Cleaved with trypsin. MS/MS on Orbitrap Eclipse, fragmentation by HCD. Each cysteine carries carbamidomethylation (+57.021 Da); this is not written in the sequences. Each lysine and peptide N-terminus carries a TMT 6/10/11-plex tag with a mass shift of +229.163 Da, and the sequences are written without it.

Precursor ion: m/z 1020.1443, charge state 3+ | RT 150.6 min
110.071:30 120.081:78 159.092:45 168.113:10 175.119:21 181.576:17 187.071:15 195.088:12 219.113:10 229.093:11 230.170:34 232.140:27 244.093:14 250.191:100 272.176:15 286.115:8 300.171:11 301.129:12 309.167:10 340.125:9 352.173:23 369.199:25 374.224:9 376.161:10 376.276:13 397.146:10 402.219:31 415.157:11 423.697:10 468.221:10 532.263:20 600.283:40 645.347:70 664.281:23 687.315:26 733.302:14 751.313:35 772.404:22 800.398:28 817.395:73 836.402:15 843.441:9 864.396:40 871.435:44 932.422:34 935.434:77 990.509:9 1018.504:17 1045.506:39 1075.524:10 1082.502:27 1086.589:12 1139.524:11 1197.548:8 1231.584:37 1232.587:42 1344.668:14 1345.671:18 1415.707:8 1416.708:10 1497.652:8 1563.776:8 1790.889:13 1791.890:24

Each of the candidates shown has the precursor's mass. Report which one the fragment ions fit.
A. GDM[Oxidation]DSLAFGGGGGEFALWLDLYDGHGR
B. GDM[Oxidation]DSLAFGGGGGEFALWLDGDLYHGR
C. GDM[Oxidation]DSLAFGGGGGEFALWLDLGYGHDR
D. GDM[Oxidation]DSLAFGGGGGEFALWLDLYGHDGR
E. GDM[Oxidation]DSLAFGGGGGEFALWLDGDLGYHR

B
How many b and y ions match? 16 for A, 18 for B, 14 for C, 15 for D and 16 for E.

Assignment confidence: firm
Explained peaks: immonium H at 110.071, immonium F at 120.081, immonium W at 159.092, y1 at 175.119, int. GE at 187.071, int. HG at 195.088, int. AF at 219.113, int. GGGG at 229.093, intact tag at 230.170, y2 at 232.140, int. GGE at 244.093, int. LW-CO at 272.176, int. LW at 300.171, int. YH at 301.129, y3-NH3 at 352.173, y3 at 369.199, a2 at 374.224, b2 at 402.219, y4 at 532.263, b4-CH4SO at 600.283, y5 at 645.347, b4 at 664.281, b5-CH4SO at 687.315, b5-H2O at 733.302, b5 at 751.313, b6-CH4SO at 800.398, y7 at 817.395, a6 at 836.402, b6 at 864.396, b7-CH4SO at 871.435, y8 at 932.422, b7 at 935.434, b8-CH4SO at 1018.504, y9 at 1045.506, b9-CH4SO at 1075.524, b8 at 1082.502, b9 at 1139.524, y10 at 1231.584, y10 13C at 1232.587, y11 at 1344.668, y11 13C at 1345.671, y12 at 1415.707, y12 13C at 1416.708